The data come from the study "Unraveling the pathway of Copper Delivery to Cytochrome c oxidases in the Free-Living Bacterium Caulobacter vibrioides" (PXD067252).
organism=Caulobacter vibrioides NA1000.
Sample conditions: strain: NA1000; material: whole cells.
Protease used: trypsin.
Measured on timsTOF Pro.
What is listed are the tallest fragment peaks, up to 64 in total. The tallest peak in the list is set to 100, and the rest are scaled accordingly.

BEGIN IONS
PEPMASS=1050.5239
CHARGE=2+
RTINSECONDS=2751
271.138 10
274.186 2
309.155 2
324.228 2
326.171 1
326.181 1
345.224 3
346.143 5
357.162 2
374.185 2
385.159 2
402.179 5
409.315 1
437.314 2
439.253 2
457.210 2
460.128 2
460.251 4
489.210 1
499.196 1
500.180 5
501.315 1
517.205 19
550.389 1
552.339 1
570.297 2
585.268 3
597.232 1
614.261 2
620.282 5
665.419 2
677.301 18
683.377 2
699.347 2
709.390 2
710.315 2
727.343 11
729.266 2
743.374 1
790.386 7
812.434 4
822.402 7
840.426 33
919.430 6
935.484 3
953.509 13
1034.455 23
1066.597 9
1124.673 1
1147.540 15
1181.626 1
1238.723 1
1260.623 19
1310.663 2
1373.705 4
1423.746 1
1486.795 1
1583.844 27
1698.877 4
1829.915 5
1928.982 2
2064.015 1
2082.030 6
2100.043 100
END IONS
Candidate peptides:
1) GNVMDPLILIDELGC(cam)DAVR	99%
Calculated mass: 2099.0391 Da
Mass error: -2.8 ppm
Intensity explained: 89%
Bonds covered: 16 of 18
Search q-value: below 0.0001
Protein match: Valine--tRNA ligase (valS, Q9A8N3)
Precursor neutral mass: 2099.033 Da
Stretches of unproven order: G1-N2, V18-R19
Fragment annotation: 274.186 y2, 345.224 y3, 460.251 y4, 620.282 y5, 677.301 y6, 790.386 y7, 919.430 y8, 1034.455 y9, 1147.540 y10, 1260.623 y11, 1373.705 y12, 1486.795 y13, 1583.844 y14, 1698.877 y15, 1829.915 y16, 1928.982 y17, 271.138 b3, 402.179 b4, 517.205 b5, 614.261 b6, 727.343 b7, 840.426 b8, 953.509 b9, 1066.597 b10, 1181.626 b11, 1310.663 b12, 1423.746 b13, 499.196 b5-H2O, 500.180 b5-NH3, 597.232 b6-NH3, 710.315 b7-NH3, 374.185 a4, 489.210 a5, 699.347 a7, 812.434 a8, 2100.043 prec, 324.228 int PLI, 326.171 int DPL, 346.143 int VMD, 437.314 int PLIL, 439.253 int DPLI, 457.210 int MDPL, 665.419 int PLILID